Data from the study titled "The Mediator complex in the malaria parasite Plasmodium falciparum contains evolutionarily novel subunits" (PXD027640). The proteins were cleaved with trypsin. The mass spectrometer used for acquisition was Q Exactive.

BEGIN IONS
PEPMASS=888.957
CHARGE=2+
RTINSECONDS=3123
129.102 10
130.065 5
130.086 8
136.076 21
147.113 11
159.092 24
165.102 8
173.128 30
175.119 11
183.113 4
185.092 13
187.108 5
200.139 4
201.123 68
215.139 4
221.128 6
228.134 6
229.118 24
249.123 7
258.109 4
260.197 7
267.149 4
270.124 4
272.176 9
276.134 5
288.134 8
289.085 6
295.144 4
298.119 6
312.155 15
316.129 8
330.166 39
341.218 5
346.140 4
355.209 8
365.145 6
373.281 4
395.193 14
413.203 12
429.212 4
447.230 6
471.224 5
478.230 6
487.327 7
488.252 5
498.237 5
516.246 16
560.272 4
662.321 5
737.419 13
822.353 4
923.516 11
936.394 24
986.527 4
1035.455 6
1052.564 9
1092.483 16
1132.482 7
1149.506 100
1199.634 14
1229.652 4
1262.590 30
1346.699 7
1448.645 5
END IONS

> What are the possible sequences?
DLTTFFESVSYNLIK, probability 0.99

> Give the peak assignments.
129.102 is y1-H2O; 130.086 is y1-NH3; 136.076 is Imm-Y; 147.113 is y1; 201.123 is a2; 229.118 is b2; 260.197 is y2; 312.155 is b3-H2O; 330.166 is b3; 341.218 is int(NLI); 365.145 is int(SYN); 373.281 is y3; 413.203 is b4-H2O; 478.230 is int(SYNL); 487.327 is y4; 560.272 is b5-H2O; 737.419 is y6; 923.516 is y8; 1052.564 is y9; 1199.634 is y10; 1346.699 is y11

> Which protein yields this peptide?
GTP-binding protein, putative (PF3D7_1462300, Q8IKL1), residues 813 to 827.

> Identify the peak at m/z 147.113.
Peak m/z 147.113 -> y1: the last residue (K), charge 1+.

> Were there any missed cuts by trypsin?
Zero.